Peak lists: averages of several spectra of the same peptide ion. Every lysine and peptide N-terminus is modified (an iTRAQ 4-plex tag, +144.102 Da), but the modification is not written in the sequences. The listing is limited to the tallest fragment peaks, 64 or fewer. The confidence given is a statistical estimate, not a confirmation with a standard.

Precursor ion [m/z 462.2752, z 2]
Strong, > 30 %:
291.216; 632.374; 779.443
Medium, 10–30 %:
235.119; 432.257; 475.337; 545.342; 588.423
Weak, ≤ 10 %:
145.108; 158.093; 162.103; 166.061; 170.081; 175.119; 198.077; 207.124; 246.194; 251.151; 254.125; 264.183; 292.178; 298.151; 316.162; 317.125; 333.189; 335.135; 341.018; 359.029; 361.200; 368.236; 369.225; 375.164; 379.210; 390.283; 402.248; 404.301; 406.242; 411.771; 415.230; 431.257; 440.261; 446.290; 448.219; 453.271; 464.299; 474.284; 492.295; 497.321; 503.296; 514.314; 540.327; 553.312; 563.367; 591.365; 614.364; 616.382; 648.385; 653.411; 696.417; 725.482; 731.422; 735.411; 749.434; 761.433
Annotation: cleaved tag at 145.108; y1-NH3 at 158.093; y1 at 175.119; a1 at 264.183; b1 at 292.178; y3-NH3 at 316.162; y3 at 333.189; b2-H2O at 361.200; b2 at 379.210; y4-NH3 at 415.230; y4 at 432.257; prec-H2O++ at 453.271; a3 at 464.299; b3-H2O at 474.284; b3 at 492.295; y5 at 545.342; a4 at 563.367; b4 at 591.365; y6-H2O at 614.364; y6 at 632.374; b5 at 648.385; b6-H2O at 731.422; b6 at 749.434
Assignment: FSIVGTR
Match confidence: 99%
PTMs: only the fixed ones
Calculated mass: 922.5358 Da
Backbone bonds with an ion: 6 of 6
Residues the ladder does not order: none

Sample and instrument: Organism(s): Plasmodium falciparum. Fragmentation method: HCD.